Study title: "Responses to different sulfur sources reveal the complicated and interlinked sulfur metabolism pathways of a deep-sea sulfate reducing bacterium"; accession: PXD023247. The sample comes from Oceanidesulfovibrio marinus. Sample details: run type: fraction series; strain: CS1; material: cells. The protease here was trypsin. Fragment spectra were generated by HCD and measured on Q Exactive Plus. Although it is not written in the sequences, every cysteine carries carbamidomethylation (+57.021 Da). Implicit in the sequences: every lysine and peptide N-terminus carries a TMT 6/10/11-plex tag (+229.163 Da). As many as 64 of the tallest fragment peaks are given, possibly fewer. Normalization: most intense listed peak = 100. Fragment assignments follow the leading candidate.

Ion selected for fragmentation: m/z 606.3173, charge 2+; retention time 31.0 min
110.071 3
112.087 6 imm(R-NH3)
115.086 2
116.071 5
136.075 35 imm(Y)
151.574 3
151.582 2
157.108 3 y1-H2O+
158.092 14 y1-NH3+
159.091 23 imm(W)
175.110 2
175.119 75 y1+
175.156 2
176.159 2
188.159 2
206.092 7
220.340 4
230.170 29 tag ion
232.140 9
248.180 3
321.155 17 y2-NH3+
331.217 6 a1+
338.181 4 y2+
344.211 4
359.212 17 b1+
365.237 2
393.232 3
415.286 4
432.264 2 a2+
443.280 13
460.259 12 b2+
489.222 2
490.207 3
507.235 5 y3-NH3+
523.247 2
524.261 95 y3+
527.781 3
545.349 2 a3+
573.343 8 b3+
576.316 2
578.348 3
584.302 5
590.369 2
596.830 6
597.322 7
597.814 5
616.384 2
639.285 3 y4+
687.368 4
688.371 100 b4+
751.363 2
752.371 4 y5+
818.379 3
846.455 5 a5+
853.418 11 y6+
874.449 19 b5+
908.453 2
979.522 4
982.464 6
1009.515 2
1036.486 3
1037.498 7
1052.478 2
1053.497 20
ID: ETIDWYR, 99%
Modifications: only the fixed ones; Monoisotopic mass: 1210.6185 Da; Mass error: +1.3 ppm; Matched intensity: 75%; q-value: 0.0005; Protein match: dTDP-glucose 4,6-dehydratase (rfbB, A0ABX6NBG7); Location: 308-314; Species: Oceanidesulfovibrio marinus; Precursor neutral mass: 1210.620 Da